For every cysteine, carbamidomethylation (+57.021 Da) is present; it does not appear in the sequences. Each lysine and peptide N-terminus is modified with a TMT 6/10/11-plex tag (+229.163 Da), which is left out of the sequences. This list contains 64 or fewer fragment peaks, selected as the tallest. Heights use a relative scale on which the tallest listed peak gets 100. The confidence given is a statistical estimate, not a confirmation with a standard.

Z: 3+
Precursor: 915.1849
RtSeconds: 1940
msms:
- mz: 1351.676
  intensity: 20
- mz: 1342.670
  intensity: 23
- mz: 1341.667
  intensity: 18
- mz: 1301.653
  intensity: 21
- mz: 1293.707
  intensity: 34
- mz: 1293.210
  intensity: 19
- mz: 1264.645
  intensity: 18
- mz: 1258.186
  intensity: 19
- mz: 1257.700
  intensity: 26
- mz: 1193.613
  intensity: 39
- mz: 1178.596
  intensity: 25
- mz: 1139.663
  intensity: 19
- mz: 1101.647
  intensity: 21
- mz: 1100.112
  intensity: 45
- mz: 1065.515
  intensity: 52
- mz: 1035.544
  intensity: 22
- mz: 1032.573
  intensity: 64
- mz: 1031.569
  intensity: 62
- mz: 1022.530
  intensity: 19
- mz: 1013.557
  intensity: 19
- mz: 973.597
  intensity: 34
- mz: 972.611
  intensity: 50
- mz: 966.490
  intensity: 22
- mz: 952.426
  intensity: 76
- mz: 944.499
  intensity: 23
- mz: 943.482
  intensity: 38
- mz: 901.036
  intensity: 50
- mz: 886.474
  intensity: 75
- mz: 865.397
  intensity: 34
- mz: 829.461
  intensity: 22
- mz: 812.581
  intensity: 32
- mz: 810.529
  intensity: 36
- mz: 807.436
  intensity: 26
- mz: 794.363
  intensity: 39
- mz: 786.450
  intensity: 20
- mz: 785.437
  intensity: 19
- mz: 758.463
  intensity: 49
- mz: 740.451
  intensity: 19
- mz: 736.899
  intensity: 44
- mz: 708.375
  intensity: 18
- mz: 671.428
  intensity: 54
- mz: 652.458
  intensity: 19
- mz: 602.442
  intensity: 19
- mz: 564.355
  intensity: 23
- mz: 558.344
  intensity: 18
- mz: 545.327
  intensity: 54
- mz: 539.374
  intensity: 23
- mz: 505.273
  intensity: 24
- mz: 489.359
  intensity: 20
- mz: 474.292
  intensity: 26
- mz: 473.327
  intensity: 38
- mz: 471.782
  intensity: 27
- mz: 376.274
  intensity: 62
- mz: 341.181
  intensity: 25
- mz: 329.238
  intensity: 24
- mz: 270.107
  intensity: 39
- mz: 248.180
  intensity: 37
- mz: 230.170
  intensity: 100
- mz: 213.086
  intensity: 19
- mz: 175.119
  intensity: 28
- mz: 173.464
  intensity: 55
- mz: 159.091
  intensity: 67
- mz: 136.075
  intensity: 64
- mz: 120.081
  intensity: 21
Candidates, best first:
#1 PFAPWDGKDAIDCPILIK (0.99)
Explained intensity: 33% | Bond coverage: 9 of 17 | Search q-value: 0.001 | From protein: Aconitate hydratase, mitochondrial (CTHT_0048840, G0SB45) | Residues: 554-571 | Taxon: Chaetomium thermophilum | Observed mass: 2742.533 Da | Residues the ladder does not order: P1-F2, P4-D6, G7-D9, A10-D12, P14-I15
Peak labels: immonium F (120.081), immonium W (159.091), intact tag (230.170), y1 (376.274), b2 (474.292), y2 (489.359), b3 (545.327), y3 (602.442), b9++ (736.899), y5 (812.581), b12++ (886.474), y12++ (901.036), b6 (943.482), b13++ (966.490), y6 (972.611), y15++ (1100.112)

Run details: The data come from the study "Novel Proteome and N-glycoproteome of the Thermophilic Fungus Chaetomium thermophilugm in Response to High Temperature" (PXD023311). Organism(s): Thermochaetoides thermophila. Conditions of this sample: strain: CGMCC 3.17990; material: mycelium; medium: CCM medium; time: 3 days growth; temperature: 30, 50 and 55 °C mixed in one TMT set; fraction: 13. The peptides come from proteins digested with trypsin. Fragmentation was carried out by HCD, with Q Exactive Plus as the instrument.